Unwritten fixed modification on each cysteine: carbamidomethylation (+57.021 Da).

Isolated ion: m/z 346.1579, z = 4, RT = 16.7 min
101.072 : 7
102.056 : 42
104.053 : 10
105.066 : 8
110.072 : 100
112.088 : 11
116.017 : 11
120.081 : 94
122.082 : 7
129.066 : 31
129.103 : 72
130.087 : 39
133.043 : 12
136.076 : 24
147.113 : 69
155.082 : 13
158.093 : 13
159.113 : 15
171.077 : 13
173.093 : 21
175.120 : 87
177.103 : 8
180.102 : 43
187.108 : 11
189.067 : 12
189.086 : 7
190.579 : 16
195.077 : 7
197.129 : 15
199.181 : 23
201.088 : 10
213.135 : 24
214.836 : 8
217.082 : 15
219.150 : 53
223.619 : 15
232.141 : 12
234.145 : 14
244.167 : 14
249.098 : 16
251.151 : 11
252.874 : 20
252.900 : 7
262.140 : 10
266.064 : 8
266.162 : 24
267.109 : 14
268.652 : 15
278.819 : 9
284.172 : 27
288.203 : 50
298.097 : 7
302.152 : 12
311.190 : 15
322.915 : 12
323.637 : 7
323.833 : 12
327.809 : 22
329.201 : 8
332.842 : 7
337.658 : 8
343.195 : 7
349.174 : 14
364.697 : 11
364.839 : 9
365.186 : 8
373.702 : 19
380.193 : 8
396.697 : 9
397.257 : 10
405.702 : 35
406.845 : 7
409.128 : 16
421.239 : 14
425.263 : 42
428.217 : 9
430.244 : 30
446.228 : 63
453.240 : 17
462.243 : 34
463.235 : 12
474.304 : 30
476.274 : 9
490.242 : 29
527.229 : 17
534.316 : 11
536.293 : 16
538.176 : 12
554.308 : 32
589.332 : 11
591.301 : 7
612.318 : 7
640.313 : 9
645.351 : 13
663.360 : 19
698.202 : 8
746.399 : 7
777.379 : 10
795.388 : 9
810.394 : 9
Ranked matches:
1. QCHECIEHIR (90%)
PTMs: only the fixed ones
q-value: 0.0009
From protein: Probable serine carboxypeptidase CPVL (CPVL, Q9H3G5)
Protein positions: 270-279
Neutral mass: 1380.602 Da
Order taken from the database: Q1-I6
Peak labels: a1 (101.072), immonium E (102.056), immonium H (110.072), immonium R-NH3 (112.088), immonium C(cam) (133.043), y1-NH3 (158.093), y1 (175.120), y3^2+ (213.135), y4-H2O^2+ (268.652), y2 (288.203), int(IEH) (380.193), y6-NH3^2+ (405.702), b3-NH3 (409.128), y3 (425.263), y4-H2O (536.293), b4-NH3 (538.176), y4 (554.308), b5-NH3 (698.202), y6-NH3 (810.394)

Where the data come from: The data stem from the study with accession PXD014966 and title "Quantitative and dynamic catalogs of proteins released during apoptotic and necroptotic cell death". This one is from Homo sapiens. Urea denaturation and sonication, DTT reduction, iodoacetamide alkylation, LysC/trypsin overnight digestion, C18 StageTip cleanup; label-free LC-MS/MS on Orbitrap instruments. The proteins were cleaved with trypsin. Fragmentation used: HCD.